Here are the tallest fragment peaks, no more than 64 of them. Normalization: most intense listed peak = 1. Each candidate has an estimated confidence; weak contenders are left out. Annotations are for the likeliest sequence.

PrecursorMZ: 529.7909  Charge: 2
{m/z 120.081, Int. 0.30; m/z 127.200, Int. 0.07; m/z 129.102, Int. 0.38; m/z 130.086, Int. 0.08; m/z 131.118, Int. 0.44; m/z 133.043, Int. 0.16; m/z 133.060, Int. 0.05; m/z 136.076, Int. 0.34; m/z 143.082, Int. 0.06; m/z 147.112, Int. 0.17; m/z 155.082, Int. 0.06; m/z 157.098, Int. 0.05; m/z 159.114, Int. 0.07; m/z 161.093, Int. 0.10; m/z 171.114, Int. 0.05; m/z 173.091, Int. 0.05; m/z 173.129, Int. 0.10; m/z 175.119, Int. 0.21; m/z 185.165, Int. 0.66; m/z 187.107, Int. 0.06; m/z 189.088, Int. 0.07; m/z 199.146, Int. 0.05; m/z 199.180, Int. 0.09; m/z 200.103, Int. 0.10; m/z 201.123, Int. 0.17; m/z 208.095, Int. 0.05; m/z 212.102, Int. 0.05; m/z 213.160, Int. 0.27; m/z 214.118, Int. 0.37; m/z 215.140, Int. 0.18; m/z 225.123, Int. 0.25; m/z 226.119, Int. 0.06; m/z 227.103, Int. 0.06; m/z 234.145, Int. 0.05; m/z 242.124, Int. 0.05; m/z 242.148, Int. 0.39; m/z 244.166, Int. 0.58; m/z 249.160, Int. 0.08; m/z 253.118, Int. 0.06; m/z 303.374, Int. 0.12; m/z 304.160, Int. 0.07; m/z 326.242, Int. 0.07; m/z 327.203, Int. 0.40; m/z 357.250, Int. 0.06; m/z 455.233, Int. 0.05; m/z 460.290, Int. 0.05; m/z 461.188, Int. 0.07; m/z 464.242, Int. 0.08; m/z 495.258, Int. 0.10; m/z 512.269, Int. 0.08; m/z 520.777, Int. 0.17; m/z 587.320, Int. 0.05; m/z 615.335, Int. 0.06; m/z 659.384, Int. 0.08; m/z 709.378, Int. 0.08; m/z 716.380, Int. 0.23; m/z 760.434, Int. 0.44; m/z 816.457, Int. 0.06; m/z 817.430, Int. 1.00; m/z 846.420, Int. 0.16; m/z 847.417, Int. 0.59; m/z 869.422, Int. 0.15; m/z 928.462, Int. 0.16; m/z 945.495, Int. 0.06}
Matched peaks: y1-H2O at 129.10; y1-NH3 at 130.09; y1 at 147.11; b2-NH3 at 225.12; b2 at 242.15; y2 at 244.17; y3 at 357.25; TTEE internal at 461.19; y8-H2O^2 at 464.24; y5 at 615.34; y6 at 716.38; y7 at 817.43; y8-NH3 at 928.46; y8 at 945.50
Candidates:
#1 LQTTEELPK - 0.99
PTMs: none; Molecular formula: C46H79N11O17; Mass error: +1.6 ppm; Intensity explained: 33%; Cleavages seen: 7 of 8

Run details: Protease for the digest: trypsin. Fragmentation by HCD.